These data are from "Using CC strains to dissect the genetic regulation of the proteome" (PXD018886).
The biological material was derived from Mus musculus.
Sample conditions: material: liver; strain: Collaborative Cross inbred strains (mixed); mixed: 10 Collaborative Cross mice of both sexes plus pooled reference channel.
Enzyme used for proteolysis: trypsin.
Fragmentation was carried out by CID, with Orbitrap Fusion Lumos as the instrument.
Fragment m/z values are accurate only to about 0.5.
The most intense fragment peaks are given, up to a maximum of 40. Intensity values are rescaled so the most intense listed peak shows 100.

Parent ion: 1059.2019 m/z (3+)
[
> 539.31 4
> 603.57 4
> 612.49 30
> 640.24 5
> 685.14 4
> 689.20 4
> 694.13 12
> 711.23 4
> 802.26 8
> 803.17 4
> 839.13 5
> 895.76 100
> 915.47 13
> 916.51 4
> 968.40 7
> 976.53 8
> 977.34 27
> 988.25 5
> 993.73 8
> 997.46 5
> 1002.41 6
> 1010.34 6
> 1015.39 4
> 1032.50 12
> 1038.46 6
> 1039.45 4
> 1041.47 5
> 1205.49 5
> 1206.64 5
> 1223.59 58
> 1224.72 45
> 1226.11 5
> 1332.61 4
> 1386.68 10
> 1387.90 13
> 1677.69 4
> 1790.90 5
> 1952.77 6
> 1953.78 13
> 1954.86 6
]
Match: (+229.16)-ENSEILSGSWSEQLYPEGTQATYK(+229.16)
Confidence: 0.99
Chemical formula: C135[13C]8H217N31[15N]2O48 | Monoisotopic mass: 3174.5763 Da | Precursor mass error: +2.4 ppm | Share of listed intensity explained: 76% | Bonds covered: 12 of 23 | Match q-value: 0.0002 | Protein: Complement factor H (Cfh, P06909) | Neutral mass: 3174.584 Da | Residues the ladder does not order: E1-E4, G8-S9, S11-L14, P16-E17, G18-Q20, Y23-K24
Labelled peaks:
y2	539.31
y9++	612.49
y3	640.24
b4	689.20
y10++ or y4-NH3	694.13
y4	711.23
b5	802.26
b5 M+1	803.17
b14++	895.76
b6	915.47
b6 M+1	916.51
b15++	977.34
y7	997.46
b7	1002.41
y15++	1015.39
b8-H2O	1041.47
y9-H2O	1205.49
y9-H2O M+1	1206.64
y9	1223.59
y9 M+1	1224.72
b10	1332.61
y10	1386.68
b15	1952.77